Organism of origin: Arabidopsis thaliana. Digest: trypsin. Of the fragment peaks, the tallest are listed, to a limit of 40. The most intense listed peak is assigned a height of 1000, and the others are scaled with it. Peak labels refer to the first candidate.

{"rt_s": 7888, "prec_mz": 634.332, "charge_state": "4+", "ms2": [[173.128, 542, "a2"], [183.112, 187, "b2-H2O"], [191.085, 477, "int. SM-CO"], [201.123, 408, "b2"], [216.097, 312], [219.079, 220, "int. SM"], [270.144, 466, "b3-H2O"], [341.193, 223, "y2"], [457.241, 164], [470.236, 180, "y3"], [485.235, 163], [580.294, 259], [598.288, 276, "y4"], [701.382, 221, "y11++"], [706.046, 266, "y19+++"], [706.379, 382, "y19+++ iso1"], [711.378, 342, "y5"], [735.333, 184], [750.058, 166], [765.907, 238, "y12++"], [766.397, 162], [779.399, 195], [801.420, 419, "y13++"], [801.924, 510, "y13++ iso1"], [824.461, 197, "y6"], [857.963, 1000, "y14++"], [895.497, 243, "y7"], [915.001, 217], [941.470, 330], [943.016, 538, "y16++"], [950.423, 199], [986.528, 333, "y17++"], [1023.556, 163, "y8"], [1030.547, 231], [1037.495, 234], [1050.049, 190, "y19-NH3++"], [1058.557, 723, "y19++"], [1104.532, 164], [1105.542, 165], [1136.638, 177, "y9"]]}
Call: LSSMGSSGILAEHQLQALLQEH(+57.02)K
P(correct): 75%
Also possible: none in contention